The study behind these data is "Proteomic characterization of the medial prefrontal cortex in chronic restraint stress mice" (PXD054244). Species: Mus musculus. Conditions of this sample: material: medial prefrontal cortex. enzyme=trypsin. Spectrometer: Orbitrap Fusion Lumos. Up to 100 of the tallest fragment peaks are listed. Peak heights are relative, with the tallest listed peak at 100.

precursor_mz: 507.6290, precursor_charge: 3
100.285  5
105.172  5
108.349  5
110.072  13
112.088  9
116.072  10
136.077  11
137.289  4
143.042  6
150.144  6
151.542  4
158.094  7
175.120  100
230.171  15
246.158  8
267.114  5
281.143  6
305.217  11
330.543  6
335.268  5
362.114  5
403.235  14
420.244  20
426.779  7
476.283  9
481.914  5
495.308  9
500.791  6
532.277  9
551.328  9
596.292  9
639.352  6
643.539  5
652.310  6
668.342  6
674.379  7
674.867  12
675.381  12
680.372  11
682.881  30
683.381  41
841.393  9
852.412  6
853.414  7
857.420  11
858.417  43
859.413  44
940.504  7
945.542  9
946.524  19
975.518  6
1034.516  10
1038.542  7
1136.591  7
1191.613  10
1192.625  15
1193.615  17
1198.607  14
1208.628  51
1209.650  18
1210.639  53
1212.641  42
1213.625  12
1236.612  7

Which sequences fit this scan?
1. [TMTpro]-DK[TMTpro]HEIDR (95%)

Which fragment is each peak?
175.12  y1
403.24  y3
532.28  y4
551.33  y6++
420.24  b1
426.78  b2++
495.31  b3++
158.09  y1-NH3
652.31  y5-NH3
110.07  imm H
112.09  imm R-NH3
305.22  whole tag

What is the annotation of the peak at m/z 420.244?
Ion b1 is the peak at m/z 420.244: the first residue (D), charge 1+.